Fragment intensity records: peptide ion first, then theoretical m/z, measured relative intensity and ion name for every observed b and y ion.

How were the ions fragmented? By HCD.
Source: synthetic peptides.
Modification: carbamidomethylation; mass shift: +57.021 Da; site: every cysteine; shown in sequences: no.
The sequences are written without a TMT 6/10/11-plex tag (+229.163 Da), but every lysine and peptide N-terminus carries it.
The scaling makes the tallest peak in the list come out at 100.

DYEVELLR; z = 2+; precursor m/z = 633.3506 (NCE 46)
175.119: 74.0% [y1]
288.203: 8.0% [y2]
345.197: 40.0% [b1]
401.287: 17.0% [y3]
508.260: 24.0% [b2]
530.330: 4.0% [y4]
629.398: 12.0% [y5]
637.303: 100.0% [b3]
736.371: 40.0% [b4]
758.441: 3.0% [y6]
865.414: 36.0% [b5]
921.504: 18.0% [y7]
978.498: 2.0% [b6]

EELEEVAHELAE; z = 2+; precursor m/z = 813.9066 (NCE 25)
219.098: 1.0% [y2]
359.213: 1.0% [b1]
461.224: 2.0% [y4]
583.798: 25.0% [b8 2+]
598.283: 9.0% [y5]
648.319: 100.0% [b9 2+]
669.320: 4.0% [y6]
704.862: 85.0% [b10 2+]
730.382: 3.0% [b4]
740.380: 84.0% [b11 2+]
859.425: 5.0% [b5]
958.493: 9.0% [b6]
1029.530: 21.0% [b7]
1139.558: 1.0% [y10]
1166.589: 4.0% [b8]

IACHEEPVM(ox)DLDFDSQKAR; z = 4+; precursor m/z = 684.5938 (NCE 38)
175.119: 10.0% [y1]
246.156: 3.0% [y2]
343.254: 13.0% [b1]
356.194: 67.0% [b4 2+]
409.756: 57.0% [y5 2+]
414.291: 17.0% [b2]
420.715: 100.0% [b5 2+]
467.269: 3.0% [y6 2+]
485.237: 86.0% [b6 2+]
533.763: 24.0% [b7 2+]
540.804: 48.0% [y7 2+]
574.322: 69.0% [b3]
583.297: 6.0% [b8 2+]
589.636: 12.0% [y13 3+]
598.317: 14.0% [y8 2+]
654.859: 36.0% [y9 2+]
656.815: 3.0% [b9 2+]
711.381: 21.0% [b4]
712.373: 31.0% [y10 2+]
714.328: 4.0% [b10 2+]
721.351: 1.0% [y16 3+]
731.473: 2.0% [y4]
770.870: 1.0% [b11 2+]
785.890: 22.0% [y11 2+]
818.505: 11.0% [y5]
828.384: 2.0% [b12 2+]
835.424: 9.0% [y12 2+]
840.424: 15.0% [b5]
883.951: 25.0% [y13 2+]
933.531: 2.0% [y6]
948.472: 5.0% [y14 2+]
969.466: 21.0% [b6]
1080.600: 4.0% [y7]
1308.711: 1.0% [y9]

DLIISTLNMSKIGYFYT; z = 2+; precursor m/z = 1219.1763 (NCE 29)
283.129: 3.0% [y2]
345.197: 22.0% [b1]
458.281: 31.0% [b2]
571.365: 67.0% [b3]
684.449: 58.0% [b4]
763.366: 5.0% [y6]
771.481: 19.0% [b5]
837.997: 50.0% [b11 2+]
872.529: 15.0% [b6]
894.539: 100.0% [b12 2+]
923.050: 28.0% [b13 2+]
985.613: 18.0% [b7]
1004.581: 88.0% [b14 2+]
1078.115: 94.0% [b15 2+]
1099.656: 11.0% [b8]
1120.624: 10.0% [y7]
1159.647: 88.0% [b16 2+]
1207.656: 18.0% [y8]
1230.697: 9.0% [b9]
1317.729: 5.0% [b10]
1338.697: 9.0% [y9]
1452.740: 13.0% [y10]
1565.823: 6.0% [y11]
1666.871: 6.0% [y12]
1674.986: 5.0% [b11]
1753.903: 18.0% [y13]
1866.987: 10.0% [y14]
1980.071: 4.0% [y15]

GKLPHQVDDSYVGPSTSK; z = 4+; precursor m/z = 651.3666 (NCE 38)
373.906: 20.0% [b6 3+]
374.724: 11.0% [y5 2+]
376.276: 80.0% [y1]
379.270: 18.0% [b3 2+]
406.929: 5.0% [b7 3+]
445.271: 9.0% [b8 3+]
463.308: 59.0% [y2]
483.614: 19.0% [b9 3+]
496.326: 65.0% [b5 2+]
512.624: 11.0% [b10 3+]
560.356: 53.0% [b6 2+]
564.355: 40.0% [y3]
609.890: 28.0% [b7 2+]
651.387: 100.0% [y4]
667.403: 27.0% [b8 2+]
724.917: 53.0% [b9 2+]
748.440: 19.0% [y5]
757.534: 18.0% [b3]
768.433: 23.0% [b10 2+]
805.462: 31.0% [y6]
849.964: 6.0% [b11 2+]
899.499: 13.0% [b12 2+]
991.645: 6.0% [b5]

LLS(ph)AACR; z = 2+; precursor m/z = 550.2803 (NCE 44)
175.119: 100.0% [y1]
335.150: 13.0% [y2]
343.254: 61.0% [b1]
406.187: 6.0% [y3]
456.338: 18.0% [b2]
477.224: 16.0% [y4]

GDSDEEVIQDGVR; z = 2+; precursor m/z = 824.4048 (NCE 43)
175.119: 42.0% [y1]
274.187: 3.0% [y2]
287.192: 5.0% [b1]
331.209: 100.0% [y3]
402.219: 22.0% [b2]
446.236: 4.0% [y4]
489.251: 4.0% [b3]
574.294: 3.0% [y5]
604.278: 29.0% [b4]
687.378: 3.0% [y6]
733.320: 17.0% [b5]
786.447: 5.0% [y7]
862.363: 39.0% [b6]
915.489: 4.0% [y8]
961.431: 14.0% [b7]
1044.532: 8.0% [y9]
1074.515: 3.0% [b8]
1246.591: 5.0% [y11]
1317.601: 2.0% [b10]

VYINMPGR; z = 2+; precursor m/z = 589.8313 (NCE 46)
175.119: 81.3% [y1]
329.193: 38.5% [y3]
329.239: 65.9% [b1]
460.234: 14.3% [y4]
492.302: 100.0% [b2]
574.277: 14.3% [y5]
605.386: 57.1% [b3]
687.361: 18.7% [y6]
719.429: 71.4% [b4]
850.424: 30.8% [y7]

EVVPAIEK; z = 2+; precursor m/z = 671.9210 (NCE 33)
359.213: 34.0% [b1]
376.276: 22.0% [y1]
393.750: 2.0% [y5 2+]
458.281: 56.0% [b2]
505.318: 15.0% [y2]
557.350: 94.0% [b3]
618.402: 7.0% [y3]
654.402: 3.0% [b4]
689.440: 7.0% [y4]
725.440: 7.0% [b5]
786.492: 100.0% [y5]
838.524: 6.0% [b6]
885.561: 18.0% [y6]
967.566: 7.0% [b7]
984.629: 10.0% [y7]

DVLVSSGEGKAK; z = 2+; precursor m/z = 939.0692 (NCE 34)
345.197: 74.2% [b1]
376.276: 75.8% [y1]
444.266: 70.9% [b2]
447.313: 24.2% [y2]
557.350: 100.0% [b3]
611.364: 19.4% [y8 2+]
656.418: 64.5% [b4]
743.450: 24.2% [b5]
766.974: 46.8% [y11 2+]
830.482: 19.4% [b6]
861.592: 17.7% [y4]
1016.546: 24.2% [b8]
1047.656: 21.0% [y6]
1134.688: 22.6% [y7]
1221.720: 66.1% [y8]
1320.789: 43.6% [y9]
1433.873: 22.6% [y10]

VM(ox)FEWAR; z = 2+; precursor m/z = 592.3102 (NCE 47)
175.119: 100.0% [y1]
246.156: 13.0% [y2]
329.239: 48.0% [b1]
432.235: 36.0% [y3]
476.274: 10.0% [b2]
561.278: 6.0% [y4]
623.342: 4.0% [b3]
708.346: 9.0% [y5]
752.385: 4.0% [b4]

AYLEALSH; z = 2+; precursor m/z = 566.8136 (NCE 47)
156.077: 100.0% [y1]
243.109: 23.0% [y2]
301.207: 41.0% [b1]
464.271: 59.0% [b2]
577.355: 41.0% [b3]
706.397: 69.0% [b4]
777.434: 15.0% [b5]